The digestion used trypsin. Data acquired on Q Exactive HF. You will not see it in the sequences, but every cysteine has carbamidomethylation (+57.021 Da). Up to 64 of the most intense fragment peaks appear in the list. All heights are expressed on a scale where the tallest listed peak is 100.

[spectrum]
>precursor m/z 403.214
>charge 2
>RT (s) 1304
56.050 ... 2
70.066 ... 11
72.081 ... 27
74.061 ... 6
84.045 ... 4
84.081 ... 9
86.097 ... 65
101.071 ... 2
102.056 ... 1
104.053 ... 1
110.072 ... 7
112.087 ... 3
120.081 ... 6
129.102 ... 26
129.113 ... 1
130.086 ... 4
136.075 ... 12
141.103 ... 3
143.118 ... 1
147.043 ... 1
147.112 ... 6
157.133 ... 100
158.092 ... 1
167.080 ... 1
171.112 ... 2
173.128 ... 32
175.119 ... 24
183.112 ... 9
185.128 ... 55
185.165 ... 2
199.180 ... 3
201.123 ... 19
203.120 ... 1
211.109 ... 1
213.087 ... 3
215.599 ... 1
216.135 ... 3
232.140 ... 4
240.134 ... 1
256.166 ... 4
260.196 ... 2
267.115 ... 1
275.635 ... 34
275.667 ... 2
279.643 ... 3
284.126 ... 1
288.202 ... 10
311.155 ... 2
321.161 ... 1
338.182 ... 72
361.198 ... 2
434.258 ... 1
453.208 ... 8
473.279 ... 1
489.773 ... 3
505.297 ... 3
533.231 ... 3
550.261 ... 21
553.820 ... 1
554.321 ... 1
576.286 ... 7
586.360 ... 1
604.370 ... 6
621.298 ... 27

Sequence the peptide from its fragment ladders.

Given a precursor m/z of 403.214 and a charge of 2+, the neutral mass equals 804.413 Da.

y ladder, starting at 19.018 for water plus a proton, read from the C-terminus:
y1 175.119: +156.101 = R
y2 338.182: +163.063 = Y
y3 453.208: +115.026 = D
y4 550.261: +97.053 = P
y5 621.298: +71.037 = A
What remains between the final y ion and the whole peptide (MH+)? 184.12 = a gap, perhaps A + L/I

With a proton (1.007) as the starting point, the b ladder from the N-terminus reads:
b2 185.128: +184.121 = a gap, perhaps A + L/I
b3 256.166: +71.038 = A

Reading, N- to C-terminus: [184.121 Da]APDYR (unresolved stretches are given as masses).

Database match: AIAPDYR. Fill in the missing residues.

184.121 = AI (calculated 184.121)
The peptide's calculated mass is 804.413 Da.

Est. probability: 90%
What each peak is: [(157.133, "a2"), (338.182, "y2"), (86.097, "immonium L/I"), (185.128, "b2"), (275.635, "y4++"), (621.298, "y5"), (175.119, "y1"), (550.261, "y4"), (136.075, "immonium Y"), (70.066, "immonium P"), (453.208, "y3"), (256.166, "b3"), (213.087, "PD internal"), (112.087, "immonium R-NH3"), (533.231, "y4-NH3"), (311.155, "y5++"), (129.113, "immonium R"), (158.092, "y1-NH3"), (284.126, "APD internal")]